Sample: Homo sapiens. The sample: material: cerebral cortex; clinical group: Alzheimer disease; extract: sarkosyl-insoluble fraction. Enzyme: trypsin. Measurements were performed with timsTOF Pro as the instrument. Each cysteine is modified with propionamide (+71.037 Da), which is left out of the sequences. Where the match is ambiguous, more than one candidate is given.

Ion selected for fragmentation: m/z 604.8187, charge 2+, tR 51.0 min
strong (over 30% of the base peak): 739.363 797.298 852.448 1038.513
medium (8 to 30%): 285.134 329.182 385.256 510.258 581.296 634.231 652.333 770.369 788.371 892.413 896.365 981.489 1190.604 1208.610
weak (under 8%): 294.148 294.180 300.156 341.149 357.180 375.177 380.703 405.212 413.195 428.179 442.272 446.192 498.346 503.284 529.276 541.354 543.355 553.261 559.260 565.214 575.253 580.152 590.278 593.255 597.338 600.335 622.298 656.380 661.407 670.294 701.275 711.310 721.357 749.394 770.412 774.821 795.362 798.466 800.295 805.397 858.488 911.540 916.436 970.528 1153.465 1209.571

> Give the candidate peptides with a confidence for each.
1) GLGEISAASEFK, 99%

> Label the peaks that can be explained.
  294.180 y2
  510.258 y4
  581.296 y5
  652.333 y6
  739.363 y7
  852.448 y8
  981.489 y9
  1038.513 y10
  357.180 b4
  405.212 y3-H2O
  721.357 y7-H2O
  329.182 a4
  300.156 int(LGE)

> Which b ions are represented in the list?
b4.